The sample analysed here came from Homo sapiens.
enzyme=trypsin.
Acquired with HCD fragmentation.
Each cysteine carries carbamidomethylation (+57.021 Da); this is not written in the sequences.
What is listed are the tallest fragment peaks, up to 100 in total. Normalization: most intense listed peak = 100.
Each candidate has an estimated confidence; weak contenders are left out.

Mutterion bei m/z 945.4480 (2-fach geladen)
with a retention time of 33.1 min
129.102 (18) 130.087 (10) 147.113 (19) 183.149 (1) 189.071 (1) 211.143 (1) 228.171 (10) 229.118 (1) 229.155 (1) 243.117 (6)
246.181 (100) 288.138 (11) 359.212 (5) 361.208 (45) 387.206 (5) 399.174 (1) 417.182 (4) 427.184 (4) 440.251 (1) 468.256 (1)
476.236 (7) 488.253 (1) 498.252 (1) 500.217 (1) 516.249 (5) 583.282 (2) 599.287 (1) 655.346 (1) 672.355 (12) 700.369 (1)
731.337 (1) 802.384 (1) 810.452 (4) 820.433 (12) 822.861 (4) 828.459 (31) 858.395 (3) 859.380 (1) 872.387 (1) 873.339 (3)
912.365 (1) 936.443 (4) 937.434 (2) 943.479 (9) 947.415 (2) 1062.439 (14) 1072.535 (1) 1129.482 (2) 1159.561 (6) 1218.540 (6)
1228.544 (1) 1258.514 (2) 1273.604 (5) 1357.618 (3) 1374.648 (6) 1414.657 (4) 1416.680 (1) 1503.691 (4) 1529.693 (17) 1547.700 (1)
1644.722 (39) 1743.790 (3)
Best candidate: VGMVETNSQ(deam)DRPVDDVK [secure, 99%]
Modifications: deamidation on Q9; Elemental formula: C77H128N22O31S; Monoisotopic mass: 1888.8837 Da; Source protein: Peptidyl-prolyl cis-trans isomerase-like 1 (PPIL1, Q9Y3C6); Taxon: Homo sapiens; Neutral mass: 1888.881 Da; Residues whose order the peaks leave open: V1-M3, P12-V13
Annotated peaks:
y(2)+	246.181
y(3)+	361.208
b(15)+	1644.722
y(7)+	828.459
y(1)+	147.113
a(2)+	129.102
b(14)+	1529.693
b(10)+	1062.439
y(6)+	672.355
b(3)+	288.138
y(1)-NH3+	130.087
y(2)-H2O+	228.171
y(8)+	943.479
y(4)+	476.236
y(12)+	1374.648
b(11)+	1218.540
y(10)+	1159.561
y(11)+	1273.604
a(4)+	359.212
b(5)+	516.249
b(4)+	387.206
y(13)+	1503.691
parent-H2O++	936.443
internal GMVE	417.182
internal PVDD	427.184
y(7)-H2O+	810.452
b(15)++	822.861
b(13)+	1414.657
y(12)-NH3+	1357.618
b(16)+	1743.790
y(15)-H2O++	858.395
b(9)+	947.415
y(2)-NH3+	229.155
a(5)+	488.253
b(16)++	872.387
internal VE	229.118
internal DRPV	468.256
y(9)+	1072.535
b(7)+	731.337
internal GM	189.071
b(6)-H2O+	599.287